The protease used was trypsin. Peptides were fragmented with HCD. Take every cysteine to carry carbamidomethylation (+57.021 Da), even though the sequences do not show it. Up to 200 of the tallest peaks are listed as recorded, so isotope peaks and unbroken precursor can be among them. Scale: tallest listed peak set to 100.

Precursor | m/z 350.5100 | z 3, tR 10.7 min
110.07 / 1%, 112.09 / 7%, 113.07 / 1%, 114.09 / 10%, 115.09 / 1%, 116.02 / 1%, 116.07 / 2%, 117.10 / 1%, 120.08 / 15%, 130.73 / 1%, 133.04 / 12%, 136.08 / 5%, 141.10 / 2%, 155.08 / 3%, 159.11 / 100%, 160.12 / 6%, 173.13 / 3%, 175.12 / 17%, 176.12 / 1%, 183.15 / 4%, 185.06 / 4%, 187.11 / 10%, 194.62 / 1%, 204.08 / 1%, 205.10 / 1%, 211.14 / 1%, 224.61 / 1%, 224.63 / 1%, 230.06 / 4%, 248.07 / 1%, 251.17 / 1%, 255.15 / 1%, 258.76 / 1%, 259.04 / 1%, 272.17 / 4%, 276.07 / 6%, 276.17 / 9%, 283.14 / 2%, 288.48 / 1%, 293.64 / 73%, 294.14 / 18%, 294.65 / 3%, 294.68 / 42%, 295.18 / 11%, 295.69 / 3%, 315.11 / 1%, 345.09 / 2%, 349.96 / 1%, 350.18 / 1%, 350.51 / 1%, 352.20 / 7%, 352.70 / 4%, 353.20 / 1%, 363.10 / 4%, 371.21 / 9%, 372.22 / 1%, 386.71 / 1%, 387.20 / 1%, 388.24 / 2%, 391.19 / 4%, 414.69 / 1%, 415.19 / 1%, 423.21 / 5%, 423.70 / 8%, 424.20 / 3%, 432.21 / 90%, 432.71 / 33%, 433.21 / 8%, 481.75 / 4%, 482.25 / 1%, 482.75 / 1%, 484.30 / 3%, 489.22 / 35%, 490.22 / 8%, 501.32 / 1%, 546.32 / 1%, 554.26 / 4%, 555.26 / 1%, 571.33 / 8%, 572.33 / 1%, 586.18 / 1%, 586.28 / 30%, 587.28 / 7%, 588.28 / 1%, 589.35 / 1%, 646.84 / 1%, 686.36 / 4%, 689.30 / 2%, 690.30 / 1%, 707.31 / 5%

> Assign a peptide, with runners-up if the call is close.
SVCDSLGRR - 99%

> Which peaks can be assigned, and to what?
112.09 is imm R-NH3, 133.04 is imm C(cam), 159.11 is a2, 160.12 is a2 M+1, 175.12 is y1, 176.12 is y1 M+1, 187.11 is b2, 194.62 is y3++, 248.07 is CD-CO internal, 251.17 is y4++, 276.07 is CD internal, 288.48 is y7+++, 294.68 is y5++, 295.18 is y5++ M+1, 295.69 is y5++ M+2, 345.09 is CDS-H2O internal, 350.51 is precursor+++, 352.20 is y6++, 352.70 is y6++ M+1, 353.20 is y6++ M+2, 363.10 is CDS internal, 371.21 is y3-NH3, 372.22 is y3-NH3 M+1, 388.24 is y3, 423.21 is y7-H2O++, 423.70 is y7-NH3++, 424.20 is y7-NH3++ M+1, 432.21 is y7++, 432.71 is y7++ M+1, 433.21 is y7++ M+2, 481.75 is y8++, 482.25 is y8++ M+1, 482.75 is y8++ M+2, 484.30 is y4-NH3, 501.32 is y4, 571.33 is y5-NH3, 572.33 is y5-NH3 M+1, 686.36 is y6-NH3